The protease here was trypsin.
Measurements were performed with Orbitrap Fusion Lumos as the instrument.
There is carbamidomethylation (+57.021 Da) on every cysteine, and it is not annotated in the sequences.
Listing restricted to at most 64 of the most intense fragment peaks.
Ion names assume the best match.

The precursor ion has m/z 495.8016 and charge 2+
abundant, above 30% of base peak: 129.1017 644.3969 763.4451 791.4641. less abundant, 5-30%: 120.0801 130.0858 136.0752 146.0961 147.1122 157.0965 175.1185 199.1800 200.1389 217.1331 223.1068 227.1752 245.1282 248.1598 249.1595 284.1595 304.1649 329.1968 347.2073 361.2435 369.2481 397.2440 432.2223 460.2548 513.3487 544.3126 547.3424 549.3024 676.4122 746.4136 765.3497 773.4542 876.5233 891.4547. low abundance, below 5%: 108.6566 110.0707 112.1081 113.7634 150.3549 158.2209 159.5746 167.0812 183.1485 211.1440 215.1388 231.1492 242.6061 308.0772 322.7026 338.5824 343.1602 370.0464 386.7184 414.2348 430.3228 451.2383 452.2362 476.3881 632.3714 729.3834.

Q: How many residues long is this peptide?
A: Its length is 9 residues.

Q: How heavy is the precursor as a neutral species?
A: Mass (neutral) 989.589 Da, computed as (m/z − 1.00728) × 2.

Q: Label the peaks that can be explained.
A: imm F at 120.0801 | y1-H2O+ at 129.1017 | y1-NH3+ at 130.0858 | y1+ at 147.1122 | b2+ at 200.1389 | y2+ at 248.1598 | int(PSV) at 284.1595 | y6++ at 322.7026 | b3-H2O+ at 329.1968 | b3+ at 347.2073 | y3+ at 361.2435 | int(PSVI) at 397.2440 | b8-NH3++ at 414.2348 | int(KFPS) at 460.2548 | y5+ at 547.3424 | y6+ at 644.3969 | y7-H2O+ at 773.4542 | y7+ at 791.4641

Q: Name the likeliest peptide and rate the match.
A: AKFPSVITK
ID confidence: 0.99
Also possible: none in contention
Apparently also in the isolation window: IISYPLKR, charge 2, m/z 495.31; its peaks: y1+ at 175.1185 | b2+ at 227.1752 | y4+ at 513.3487 | y5+ at 676.4122 | y6+ at 763.4451 | y7+ at 876.5233